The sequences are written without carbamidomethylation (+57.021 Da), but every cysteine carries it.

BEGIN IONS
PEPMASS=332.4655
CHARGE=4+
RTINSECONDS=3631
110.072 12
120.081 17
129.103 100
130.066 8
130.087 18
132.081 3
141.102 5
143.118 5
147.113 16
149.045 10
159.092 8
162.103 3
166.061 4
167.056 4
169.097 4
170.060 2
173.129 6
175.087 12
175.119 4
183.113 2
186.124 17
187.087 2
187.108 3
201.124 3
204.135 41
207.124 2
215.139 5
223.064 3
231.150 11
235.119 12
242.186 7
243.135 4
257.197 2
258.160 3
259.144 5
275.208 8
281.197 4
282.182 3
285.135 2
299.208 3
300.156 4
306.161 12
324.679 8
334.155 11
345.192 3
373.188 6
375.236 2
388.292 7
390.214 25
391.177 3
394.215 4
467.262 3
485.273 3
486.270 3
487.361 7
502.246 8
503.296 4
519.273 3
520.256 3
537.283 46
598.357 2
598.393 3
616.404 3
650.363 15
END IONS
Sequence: IGKIEGLEVLKK, probability 0.90
PTMs: none | Elemental formula: C61H111N15O17 | Error: +3.5 ppm | Backbone bonds with an ion: 7 of 11 | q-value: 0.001 | Organism: Mus musculus | Precursor neutral mass: 1325.833 Da | Residues the ladder does not order: I1-K3, I4-G6
Labelled peaks: y1-18 at 129.103 | y1-17 at 130.087 | b3-18^2 at 141.102 | a2 at 143.118 | y1 at 147.113 | y2-18 at 257.197 | y2 at 275.208 | b3-18 at 281.197 | b3-17 at 282.182 | b3 at 299.208 | y3 at 388.292 | y4 at 487.361 | b6 at 598.357 | y5-18 at 598.393 | y5 at 616.404

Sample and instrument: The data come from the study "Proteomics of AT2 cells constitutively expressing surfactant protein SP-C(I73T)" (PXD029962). The material is from Mus musculus. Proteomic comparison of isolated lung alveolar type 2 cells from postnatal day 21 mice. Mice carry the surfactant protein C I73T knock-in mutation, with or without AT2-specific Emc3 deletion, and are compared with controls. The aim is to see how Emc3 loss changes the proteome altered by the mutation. Conditions of this sample: strain: C57BL/6J; material: isolated lung alveolar type 2 cells; genotype: Sftpc I73T knock-in with Emc3 deletion in AT2 cells (I73T/CreERT;Emc3 flox/flox). Peptides were generated by digestion with trypsin. The measurements used Q Exactive HF as the mass spectrometer and HCD for fragmentation.